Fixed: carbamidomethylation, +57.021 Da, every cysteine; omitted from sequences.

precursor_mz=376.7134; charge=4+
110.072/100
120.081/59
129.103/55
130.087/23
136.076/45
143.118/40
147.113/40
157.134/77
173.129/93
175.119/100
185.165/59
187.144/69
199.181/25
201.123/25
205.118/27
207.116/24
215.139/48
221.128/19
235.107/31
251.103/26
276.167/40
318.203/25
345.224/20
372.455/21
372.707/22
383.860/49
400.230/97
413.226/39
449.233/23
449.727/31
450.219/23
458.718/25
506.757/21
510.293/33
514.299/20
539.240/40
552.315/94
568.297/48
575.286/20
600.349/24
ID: KLLHLEDELHTR
Probability: 0.99
Molecular formula: C66H110N20O20; Calculated mass: 1502.8205 Da; Precursor error: +2.6 ppm; Explained intensity: 27%; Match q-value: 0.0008; Termini: one end was not made by the enzyme; Residues the ladder does not order: K1-L3, E6-L9
Matched peaks: 110.072 Imm-H, 175.119 y1, 207.116 y3^2, 276.167 y2, 372.455 prec-17^4, 372.707 prec-17^4 M+1, 383.860 y9^3, 413.226 y3, 450.219 y7^2, 506.757 y8^2, 575.286 y9^2

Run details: Enzyme used for proteolysis: trypsin. MS2 spectra: HCD, acquired on Q Exactive.